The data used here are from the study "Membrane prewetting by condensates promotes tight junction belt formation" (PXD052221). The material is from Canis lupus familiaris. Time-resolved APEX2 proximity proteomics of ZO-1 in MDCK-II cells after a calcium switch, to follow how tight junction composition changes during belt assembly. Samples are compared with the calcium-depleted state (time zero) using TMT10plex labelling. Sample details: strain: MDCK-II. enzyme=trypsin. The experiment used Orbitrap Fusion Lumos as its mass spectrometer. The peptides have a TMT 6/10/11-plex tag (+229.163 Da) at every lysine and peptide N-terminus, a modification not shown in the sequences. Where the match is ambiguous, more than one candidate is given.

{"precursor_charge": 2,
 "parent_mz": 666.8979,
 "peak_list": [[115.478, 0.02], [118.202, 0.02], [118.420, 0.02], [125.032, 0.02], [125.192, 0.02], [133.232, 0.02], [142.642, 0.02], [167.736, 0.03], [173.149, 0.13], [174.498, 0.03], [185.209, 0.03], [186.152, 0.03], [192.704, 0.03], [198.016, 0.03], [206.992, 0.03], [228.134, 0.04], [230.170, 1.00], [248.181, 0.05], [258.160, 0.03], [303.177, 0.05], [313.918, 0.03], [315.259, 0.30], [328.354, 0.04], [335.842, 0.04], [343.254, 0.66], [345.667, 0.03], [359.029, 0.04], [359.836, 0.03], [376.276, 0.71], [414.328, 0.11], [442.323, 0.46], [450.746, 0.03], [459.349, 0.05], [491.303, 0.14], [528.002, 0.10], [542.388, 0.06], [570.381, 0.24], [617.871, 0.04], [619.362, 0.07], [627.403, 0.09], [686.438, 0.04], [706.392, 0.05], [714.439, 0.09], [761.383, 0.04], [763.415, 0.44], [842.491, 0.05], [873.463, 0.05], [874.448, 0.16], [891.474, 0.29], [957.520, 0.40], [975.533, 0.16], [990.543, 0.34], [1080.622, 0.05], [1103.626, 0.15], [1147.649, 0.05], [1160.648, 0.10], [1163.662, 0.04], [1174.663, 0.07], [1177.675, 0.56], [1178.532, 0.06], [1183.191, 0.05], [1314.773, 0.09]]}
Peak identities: 376.276 (y1) | 491.303 (y2) | 619.362 (y3) | 706.392 (y4) | 763.415 (y5) | 891.474 (y6) | 990.543 (y7) | 343.254 (b1) | 442.323 (b2) | 570.381 (b3) | 627.403 (b4) | 714.439 (b5) | 842.491 (b6) | 957.520 (b7) | 873.463 (y6-18) | 874.448 (y6-17) | 315.259 (a1) | 414.328 (a2) | 542.388 (a3) | 686.438 (a5) | 228.134 (int(VQ)) | 230.170 (cleaved tag)
Proposed sequence: LVQGSQDK
Posterior probability: 0.99
Modified residues: only the fixed ones
Chemical formula: C52[13C]8H103N13[15N]2O18
Calculated mass: 1331.7815 Da
Precursor error: -0.2 ppm
Share of listed intensity explained: 71%
Observed mass: 1331.781 Da
Order not shown by the fragments: none